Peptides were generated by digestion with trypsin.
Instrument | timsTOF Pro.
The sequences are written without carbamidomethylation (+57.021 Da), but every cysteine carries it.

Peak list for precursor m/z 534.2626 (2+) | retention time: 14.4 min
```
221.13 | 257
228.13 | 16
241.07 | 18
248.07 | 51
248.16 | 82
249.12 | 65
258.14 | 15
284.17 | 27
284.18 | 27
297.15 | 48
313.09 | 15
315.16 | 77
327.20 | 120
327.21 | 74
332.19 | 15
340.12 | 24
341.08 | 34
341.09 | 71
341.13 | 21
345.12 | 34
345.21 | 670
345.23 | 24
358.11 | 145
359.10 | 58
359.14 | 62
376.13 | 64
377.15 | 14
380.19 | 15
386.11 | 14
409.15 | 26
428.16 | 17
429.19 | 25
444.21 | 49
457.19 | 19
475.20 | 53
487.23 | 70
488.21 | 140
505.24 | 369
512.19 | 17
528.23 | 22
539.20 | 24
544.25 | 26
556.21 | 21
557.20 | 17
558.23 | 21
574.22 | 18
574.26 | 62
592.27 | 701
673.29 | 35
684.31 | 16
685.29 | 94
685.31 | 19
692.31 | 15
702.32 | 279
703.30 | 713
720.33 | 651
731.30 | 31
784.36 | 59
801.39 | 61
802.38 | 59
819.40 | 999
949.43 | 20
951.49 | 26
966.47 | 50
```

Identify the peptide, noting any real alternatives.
{"TFVQSCPTK": "99%"}

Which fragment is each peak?
221.13,a2
228.13,int VQ
248.07,int SC
248.16,y2
249.12,b2
297.15,int VQS-18
315.16,int VQS
345.12,int SCP
345.21,y3
358.11,int QSC-18
359.14,int CPT
376.13,int QSC
475.20,int VQSC
487.23,y4-18
488.21,y4-17
505.24,y4
574.26,y5-18
592.27,y5
702.32,y6-18
703.30,y6-17
720.33,y6
801.39,y7-18
819.40,y7
949.43,y8-17
966.47,y8

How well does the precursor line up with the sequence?
Theory gives m/z 534.2631; the error is then -1.0 ppm.